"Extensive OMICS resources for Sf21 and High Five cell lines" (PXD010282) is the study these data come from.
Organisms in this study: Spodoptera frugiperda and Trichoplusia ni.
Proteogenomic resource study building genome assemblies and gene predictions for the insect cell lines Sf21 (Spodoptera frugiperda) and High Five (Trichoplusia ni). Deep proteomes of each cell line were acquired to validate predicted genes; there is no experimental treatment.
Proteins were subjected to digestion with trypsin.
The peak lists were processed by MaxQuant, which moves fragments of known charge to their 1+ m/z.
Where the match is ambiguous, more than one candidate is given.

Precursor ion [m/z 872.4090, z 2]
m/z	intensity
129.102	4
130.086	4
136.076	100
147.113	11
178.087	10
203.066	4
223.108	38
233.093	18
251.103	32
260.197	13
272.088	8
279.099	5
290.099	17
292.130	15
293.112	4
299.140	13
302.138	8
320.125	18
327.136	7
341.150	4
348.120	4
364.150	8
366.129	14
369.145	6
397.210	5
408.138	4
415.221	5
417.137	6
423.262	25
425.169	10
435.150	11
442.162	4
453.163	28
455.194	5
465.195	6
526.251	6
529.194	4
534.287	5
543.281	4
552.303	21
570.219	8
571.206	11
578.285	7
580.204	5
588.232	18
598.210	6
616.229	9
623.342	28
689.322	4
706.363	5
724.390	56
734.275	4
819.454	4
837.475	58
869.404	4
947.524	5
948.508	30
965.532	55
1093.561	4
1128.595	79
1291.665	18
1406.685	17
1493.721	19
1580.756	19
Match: YSSDYYQLTAEYLK
Match confidence: 99%
Competing matches: none close
Molecular formula: C81H114N16O27 | Calculated monoisotopic mass: 1742.8039 Da | Mass error: -0.3 ppm | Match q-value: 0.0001 | From protein: Transmembrane protein 214 (LOC113502830, A0A7E5WJ62) | Residues: 605-618 | Neutral mass: 1742.803 Da | Residues the ladder does not order: none
Peaks accounted for:
y1 147.113
y2 260.197
y3 423.262
y4 552.303
y5 623.342
y6 724.390
y7 837.475
y8 965.532
y9 1128.595
y10 1291.665
y11 1406.685
y12 1493.721
y13 1580.756
b2 251.103
b4 453.163
b5 616.229
y1-H2O 129.102
y1-NH3 130.086
y8-H2O 947.524
y8-NH3 948.508
b2-H2O 233.093
b3-H2O 320.125
b4-H2O 435.150
b5-H2O 598.210
a2 223.108
a4 425.169
a5 588.232
internal-SD 203.066
internal-SSD-H2O 272.088
internal-DY 279.099
internal-SSD 290.099
internal-YQ 292.130
internal-EY 293.112
internal-YY-CO 299.140
internal-TAE 302.138
internal-YY 327.136
internal-SDY-H2O 348.120
internal-AEY 364.150
internal-SDY 366.129
internal-LTAE 415.221
internal-DYY 442.162
internal-YYQ 455.194
internal-SDYY 529.194
internal-DYYQ 570.219
Y immonium 136.076